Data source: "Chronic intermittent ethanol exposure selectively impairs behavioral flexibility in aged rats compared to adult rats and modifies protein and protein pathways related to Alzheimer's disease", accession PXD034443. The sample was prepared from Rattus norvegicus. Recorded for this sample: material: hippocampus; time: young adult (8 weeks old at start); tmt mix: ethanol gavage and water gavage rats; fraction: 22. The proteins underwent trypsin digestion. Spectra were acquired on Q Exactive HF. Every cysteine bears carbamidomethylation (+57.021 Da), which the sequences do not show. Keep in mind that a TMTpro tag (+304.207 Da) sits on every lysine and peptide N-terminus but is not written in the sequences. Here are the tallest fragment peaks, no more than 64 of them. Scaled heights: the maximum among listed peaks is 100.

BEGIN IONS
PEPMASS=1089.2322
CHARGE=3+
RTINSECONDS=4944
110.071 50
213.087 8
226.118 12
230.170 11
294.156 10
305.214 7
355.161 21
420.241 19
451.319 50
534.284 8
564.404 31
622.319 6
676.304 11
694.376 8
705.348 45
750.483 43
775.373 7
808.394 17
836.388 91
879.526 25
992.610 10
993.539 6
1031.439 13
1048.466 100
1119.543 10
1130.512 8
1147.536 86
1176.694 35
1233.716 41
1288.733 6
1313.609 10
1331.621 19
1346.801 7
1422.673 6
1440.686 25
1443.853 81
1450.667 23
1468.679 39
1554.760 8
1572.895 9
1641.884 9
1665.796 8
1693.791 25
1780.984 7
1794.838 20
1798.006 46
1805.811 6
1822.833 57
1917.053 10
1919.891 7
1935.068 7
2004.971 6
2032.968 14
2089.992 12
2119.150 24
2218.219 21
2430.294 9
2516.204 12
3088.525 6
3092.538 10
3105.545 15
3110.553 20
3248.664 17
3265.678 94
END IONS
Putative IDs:
#1 DNGNMPDVPSHPQEPLGPSLEWLK - 50%
#2 DNGNMPDVPSHPQEPLGPSLEWIK - 50%
I/L variants: identical fragment masses.
Measured neutral mass: 3264.675 Da
Assigned peaks, assuming the first: 451.319 is y1, 564.404 is y2, 750.483 is y3, 879.526 is y4, 992.610 is y5, 1176.694 is y7, 1233.716 is y8, 1346.801 is y9, 1443.853 is y10, 1572.895 is y11, 1798.006 is y13, 1935.068 is y14, 2119.150 is y16, 2218.219 is y17, 2430.294 is y19, 420.241 is b1, 534.284 is b2, 705.348 is b4, 836.388 is b5, 1048.466 is b7, 1147.536 is b8, 1331.621 is b10, 1468.679 is b11, 1693.791 is b13, 1822.833 is b14, 1919.891 is b15, 2032.968 is b16, 2089.992 is b17, 2516.204 is b21, 1780.984 is y13-NH3, 1917.053 is y14-H2O, 1031.439 is b7-NH3, 1130.512 is b8-NH3, 1313.609 is b10-H2O, 1450.667 is b11-H2O, 1805.811 is b14-NH3, 808.394 is a5, 1119.543 is a8, 1440.686 is a11, 1665.796 is a13, 1794.838 is a14, 2004.971 is a16, 3265.678 is prec, 213.087 is int(PD), 226.118 is int(PQ), 355.161 is int(PQE), 622.319 is int(PQEPLG), 676.304 is int(PSHPQE), 110.071 is H immonium, 305.214 is cleaved tag